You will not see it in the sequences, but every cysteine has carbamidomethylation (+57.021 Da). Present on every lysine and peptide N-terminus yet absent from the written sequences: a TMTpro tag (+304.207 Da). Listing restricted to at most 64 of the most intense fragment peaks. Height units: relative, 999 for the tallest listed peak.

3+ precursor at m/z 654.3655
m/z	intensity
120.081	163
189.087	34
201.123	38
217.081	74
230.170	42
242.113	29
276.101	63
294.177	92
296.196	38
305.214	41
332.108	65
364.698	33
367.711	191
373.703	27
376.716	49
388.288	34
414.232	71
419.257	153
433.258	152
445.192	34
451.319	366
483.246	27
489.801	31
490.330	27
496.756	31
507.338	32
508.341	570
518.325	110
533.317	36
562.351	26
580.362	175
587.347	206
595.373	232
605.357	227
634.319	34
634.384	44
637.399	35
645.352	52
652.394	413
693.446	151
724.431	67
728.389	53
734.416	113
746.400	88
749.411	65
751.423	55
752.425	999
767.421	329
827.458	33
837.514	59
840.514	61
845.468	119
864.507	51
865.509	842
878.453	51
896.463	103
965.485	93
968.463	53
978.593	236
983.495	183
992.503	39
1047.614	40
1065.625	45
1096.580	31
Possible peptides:
#1 NVSFLLSEDGSGK (confidence 99%)
Chemical formula: C74[13C]14H143N17[15N]4O28
Precursor error: -0.8 ppm
Matched intensity: 75%
Backbone bonds with an ion: 12 of 12
Protein: Hexokinase-1 (HK1, P19367)
Taxon: Homo sapiens
Observed mass: 1960.075 Da
Residues whose order the peaks leave open: none
Peak assignments:
120.081	163	imm F
189.087	34	SE-CO internal
201.123	38	LS internal
217.081	74	SE internal
230.170	42	n/a
242.113	29	n/a
276.101	63	n/a
294.177	92	n/a
296.196	38	n/a
305.214	41	tag ion
332.108	65	SED internal
364.698	33	n/a
367.711	191	n/a
373.703	27	n/a
376.716	49	n/a
388.288	34	n/a
414.232	71	n/a
419.257	153	b1
433.258	152	n/a
445.192	34	LSED internal
451.319	366	y1
483.246	27	y7-H2O++
489.801	31	n/a
490.330	27	a2
496.756	31	n/a
507.338	32	n/a
508.341	570	y2
518.325	110	b2
533.317	36	n/a
562.351	26	n/a
580.362	175	n/a
587.347	206	b3-H2O
595.373	232	y3
605.357	227	b3
634.319	34	n/a
634.384	44	y4-H2O
637.399	35	n/a
645.352	52	n/a
652.394	413	y4
693.446	151	n/a
724.431	67	a4
728.389	53	n/a
734.416	113	b4-H2O
746.400	88	n/a
749.411	65	y5-H2O
751.423	55	n/a
752.425	999	b4
767.421	329	y5
827.458	33	n/a
837.514	59	a5
840.514	61	n/a
845.468	119	n/a
864.507	51	n/a
865.509	842	b5
878.453	51	y6-H2O
896.463	103	y6
965.485	93	y7-H2O
968.463	53	n/a
978.593	236	b6
983.495	183	y7
992.503	39	n/a
1047.614	40	b7-H2O
1065.625	45	b7
1096.580	31	y8

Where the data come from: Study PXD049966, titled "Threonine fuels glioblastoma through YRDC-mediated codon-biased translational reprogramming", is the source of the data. Sample organism: Homo sapiens. Protein digestion was performed with trypsin. These are HCD spectra acquired on Orbitrap Fusion Lumos.